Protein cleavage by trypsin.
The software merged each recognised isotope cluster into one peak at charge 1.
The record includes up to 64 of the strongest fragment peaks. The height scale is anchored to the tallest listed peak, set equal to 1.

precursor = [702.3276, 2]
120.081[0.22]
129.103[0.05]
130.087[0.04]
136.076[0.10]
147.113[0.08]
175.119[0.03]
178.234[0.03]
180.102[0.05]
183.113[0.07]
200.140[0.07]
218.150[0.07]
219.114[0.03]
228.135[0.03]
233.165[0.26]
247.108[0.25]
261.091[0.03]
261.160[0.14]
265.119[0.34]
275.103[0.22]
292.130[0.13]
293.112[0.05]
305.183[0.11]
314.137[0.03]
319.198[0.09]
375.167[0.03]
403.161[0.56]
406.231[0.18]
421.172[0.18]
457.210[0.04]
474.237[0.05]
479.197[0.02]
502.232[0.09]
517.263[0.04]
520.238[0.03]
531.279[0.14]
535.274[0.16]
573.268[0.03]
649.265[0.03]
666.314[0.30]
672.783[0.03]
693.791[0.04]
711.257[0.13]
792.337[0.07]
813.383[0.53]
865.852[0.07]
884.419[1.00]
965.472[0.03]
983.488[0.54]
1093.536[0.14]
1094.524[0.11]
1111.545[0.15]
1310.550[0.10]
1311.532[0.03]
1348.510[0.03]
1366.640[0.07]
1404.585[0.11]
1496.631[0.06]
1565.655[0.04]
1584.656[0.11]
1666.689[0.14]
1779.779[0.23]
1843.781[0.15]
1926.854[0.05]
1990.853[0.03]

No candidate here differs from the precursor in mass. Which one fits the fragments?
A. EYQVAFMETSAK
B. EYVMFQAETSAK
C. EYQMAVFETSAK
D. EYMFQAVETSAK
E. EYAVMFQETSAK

A

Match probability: 99%
What each peak is: 120.081 [imm. F] | 129.103 [y1-H2O] | 130.087 [y1-NH3] | 136.076 [imm. Y] | 147.113 [y1] | 200.140 [y2-H2O] | 218.150 [y2] | 219.114 [int(AF)] | 228.135 [int(QV)] | 261.091 [int(ME)] | 265.119 [a2] | 275.103 [b2-H2O] | 292.130 [int(YQ)] | 293.112 [b2] | 305.183 [y3] | 403.161 [b3-H2O] | 406.231 [y4] | 421.172 [b3] | 479.197 [int(AFME)] | 502.232 [b4-H2O] | 517.263 [y5-H2O] | 520.238 [b4] | 535.274 [y5] | 573.268 [b5-H2O] | 666.314 [y6] | 813.383 [y7] | 884.419 [y8] | 965.472 [y9-H2O] | 983.488 [y9] | 1093.536 [y10-H2O] | 1094.524 [y10-NH3] | 1111.545 [y10]